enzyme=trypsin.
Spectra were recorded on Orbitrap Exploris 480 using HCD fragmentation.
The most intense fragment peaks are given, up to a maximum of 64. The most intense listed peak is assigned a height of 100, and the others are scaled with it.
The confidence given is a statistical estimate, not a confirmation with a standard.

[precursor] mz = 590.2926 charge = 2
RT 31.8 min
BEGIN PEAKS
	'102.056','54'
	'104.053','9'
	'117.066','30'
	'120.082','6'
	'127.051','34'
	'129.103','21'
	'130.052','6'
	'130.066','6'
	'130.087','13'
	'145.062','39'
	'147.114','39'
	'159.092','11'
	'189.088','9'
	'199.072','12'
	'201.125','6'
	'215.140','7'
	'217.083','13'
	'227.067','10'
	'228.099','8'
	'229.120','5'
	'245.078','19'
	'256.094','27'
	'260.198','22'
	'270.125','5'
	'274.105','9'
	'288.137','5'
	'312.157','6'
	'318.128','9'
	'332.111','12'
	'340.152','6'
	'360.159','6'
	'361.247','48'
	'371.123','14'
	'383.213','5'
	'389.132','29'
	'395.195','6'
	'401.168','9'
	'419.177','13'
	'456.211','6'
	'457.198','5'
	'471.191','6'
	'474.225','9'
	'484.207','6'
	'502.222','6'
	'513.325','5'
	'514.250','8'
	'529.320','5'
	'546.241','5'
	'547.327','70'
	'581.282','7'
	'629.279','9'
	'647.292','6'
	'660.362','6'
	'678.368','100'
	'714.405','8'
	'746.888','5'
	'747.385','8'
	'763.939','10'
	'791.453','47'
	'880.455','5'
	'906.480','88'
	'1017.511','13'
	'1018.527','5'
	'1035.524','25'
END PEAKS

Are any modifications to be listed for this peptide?
None.

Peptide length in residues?
Its length is 10 residues.

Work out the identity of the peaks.
m/z 147.114: y1 +K
m/z 260.198: y2 +I
m/z 361.247: y3 +T
m/z 547.327: y4 +W
m/z 678.368: y5 +M
m/z 791.453: y6 +I
m/z 906.480: y7 +D
m/z 1035.524: y8 +E
m/z 145.062: b2 +GS
m/z 274.105: b3 +E
m/z 389.132: b4 +D
m/z 502.222: b5 +I
m/z 129.103: y1-H2O
m/z 130.087: y1-NH3
m/z 529.320: y4-H2O
m/z 660.362: y5-H2O
m/z 1017.511: y8-H2O
m/z 127.051: b2-H2O
m/z 256.094: b3-H2O
m/z 371.123: b4-H2O
m/z 484.207: b5-H2O
m/z 117.066: a2
m/z 474.225: a5
m/z 581.282: p-H2O^2
m/z 189.088: internal SE-CO
m/z 199.072: internal SE-H2O
m/z 201.125: internal DI-CO
m/z 215.140: internal TI
m/z 217.083: internal SE
m/z 227.067: internal ED-H2O
m/z 229.120: internal DI
m/z 245.078: internal ED
m/z 270.125: internal WT-H2O
m/z 288.137: internal WT
m/z 318.128: internal MW
m/z 332.111: internal SED
m/z 360.159: internal DIM
m/z 401.168: internal MWT-H2O
m/z 419.177: internal MWT
m/z 546.241: internal DIMW
m/z 102.056: imm. E
m/z 104.053: imm. M
m/z 159.092: imm. W

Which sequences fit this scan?
GSEDIMWTIK
Certainty: confident

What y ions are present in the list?
y1, y2, y3, y4, y5, y6, y7 and y8.

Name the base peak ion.
Ion: y5. m/z: 678.368. Corresponds to the last 5 residues (MWTIK), charge 1+.